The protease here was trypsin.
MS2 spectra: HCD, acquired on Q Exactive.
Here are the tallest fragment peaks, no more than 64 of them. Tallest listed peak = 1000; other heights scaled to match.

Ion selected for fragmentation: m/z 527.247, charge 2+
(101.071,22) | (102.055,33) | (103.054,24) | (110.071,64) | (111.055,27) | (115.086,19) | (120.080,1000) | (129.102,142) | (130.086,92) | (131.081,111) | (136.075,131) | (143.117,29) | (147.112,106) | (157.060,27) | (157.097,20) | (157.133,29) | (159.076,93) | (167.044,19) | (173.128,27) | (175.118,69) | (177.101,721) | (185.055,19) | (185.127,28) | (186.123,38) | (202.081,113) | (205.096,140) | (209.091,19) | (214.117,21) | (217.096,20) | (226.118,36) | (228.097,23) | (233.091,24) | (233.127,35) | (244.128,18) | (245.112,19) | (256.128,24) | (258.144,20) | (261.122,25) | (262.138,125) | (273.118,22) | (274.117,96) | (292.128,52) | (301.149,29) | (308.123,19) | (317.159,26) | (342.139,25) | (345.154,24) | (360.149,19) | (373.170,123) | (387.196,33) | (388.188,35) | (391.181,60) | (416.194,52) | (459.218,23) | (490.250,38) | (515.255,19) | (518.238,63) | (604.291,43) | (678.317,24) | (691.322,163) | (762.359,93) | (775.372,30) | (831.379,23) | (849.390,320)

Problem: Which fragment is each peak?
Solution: 147.112 [y1 +K]; 262.138 [y2 +D]; 391.181 [y3 +E]; 490.250 [y4 +V]; 604.291 [y5 +N]; 691.322 [y6 +S]; 762.359 [y7 +A]; 849.390 [y8 +S]; 205.096 [b2 +GF]; 292.128 [b3 +S]; 129.102 [y1-H2O]; 130.086 [y1-NH3]; 244.128 [y2-H2O]; 245.112 [y2-NH3]; 373.170 [y3-H2O]; 831.379 [y8-H2O]; 416.194 [y8-H2O 2+]; 274.117 [b3-H2O]; 345.154 [b4-H2O]; 177.101 [a2]; 518.238 [parent-H2O 2+]; 131.081 [internal SA-CO]; 159.076 [internal SA]; 186.123 [internal NV-CO]; 202.081 [internal SN]; 214.117 [internal NV]; 273.118 [internal ASN]; 301.149 [internal SNV]; 360.149 [internal SASN]; 102.055 [immonium E]; 120.080 [immonium F]

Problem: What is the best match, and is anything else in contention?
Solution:
1. GFSASNVEDK, 99%

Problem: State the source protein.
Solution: Phosphotransferase (bma-hxk-1.1, A0A0I9NBR7), residues 191 to 200.

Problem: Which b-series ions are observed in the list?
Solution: b2 and b3.

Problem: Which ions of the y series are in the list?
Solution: y1, y2, y3, y4, y5, y6, y7 and y8.

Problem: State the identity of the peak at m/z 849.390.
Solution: m/z 849.390 is y8: the last 8 residues (SASNVEDK), charge 1+.